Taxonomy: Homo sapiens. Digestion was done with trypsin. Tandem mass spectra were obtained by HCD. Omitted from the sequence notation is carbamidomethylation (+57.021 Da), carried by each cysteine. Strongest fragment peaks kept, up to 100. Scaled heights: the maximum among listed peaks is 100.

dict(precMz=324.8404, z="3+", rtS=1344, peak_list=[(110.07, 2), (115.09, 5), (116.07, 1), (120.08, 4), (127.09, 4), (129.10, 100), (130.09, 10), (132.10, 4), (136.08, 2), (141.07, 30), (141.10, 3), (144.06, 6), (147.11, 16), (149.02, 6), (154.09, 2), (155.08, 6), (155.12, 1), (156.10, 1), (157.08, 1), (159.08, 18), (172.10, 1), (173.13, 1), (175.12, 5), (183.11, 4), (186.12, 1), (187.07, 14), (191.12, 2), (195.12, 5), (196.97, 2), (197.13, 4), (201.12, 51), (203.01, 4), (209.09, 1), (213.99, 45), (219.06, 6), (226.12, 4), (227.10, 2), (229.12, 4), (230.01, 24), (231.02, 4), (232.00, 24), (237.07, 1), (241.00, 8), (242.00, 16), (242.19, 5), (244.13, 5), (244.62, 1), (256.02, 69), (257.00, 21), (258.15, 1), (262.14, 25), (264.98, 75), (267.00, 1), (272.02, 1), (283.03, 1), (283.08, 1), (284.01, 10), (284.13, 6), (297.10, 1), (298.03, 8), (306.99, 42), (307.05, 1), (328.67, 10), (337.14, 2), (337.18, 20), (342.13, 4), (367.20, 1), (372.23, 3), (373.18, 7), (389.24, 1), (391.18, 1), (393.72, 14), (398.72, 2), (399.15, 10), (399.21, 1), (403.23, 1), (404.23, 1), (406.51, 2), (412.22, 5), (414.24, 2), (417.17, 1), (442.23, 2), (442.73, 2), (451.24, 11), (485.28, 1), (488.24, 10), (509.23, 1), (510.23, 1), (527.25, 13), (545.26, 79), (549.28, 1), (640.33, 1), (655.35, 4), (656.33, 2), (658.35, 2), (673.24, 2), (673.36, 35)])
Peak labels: 147.11 y1, 262.14 y2, 391.18 y3, 488.24 y4, 244.62 y4^2, 545.26 y5, 673.36 y6, 337.18 y6^2, 393.72 y7^2, 451.24 y8^2, 187.07 b2, 485.28 b5, 129.10 y1-H2O, 130.09 y1-NH3, 244.13 y2-H2O, 373.18 y3-H2O, 527.25 y5-H2O, 655.35 y6-H2O, 656.33 y6-NH3, 328.67 y6-NH3^2, 442.23 y8-H2O^2, 442.73 y8-NH3^2, 159.08 a2, 284.13 internal GPE, 342.13 internal PED, 399.15 internal GPED, 412.22 internal KGPE, 414.24 internal DIKG
Putative peptide: ADIKGPEDK (firm, 99%)
Theoretical neutral mass: 971.4924 Da; Mass error: +7.2 ppm; Protein: ATP synthase F(1) complex subunit gamma, mitochondrial (ATP5F1C, P36542); Neutral mass: 971.499 Da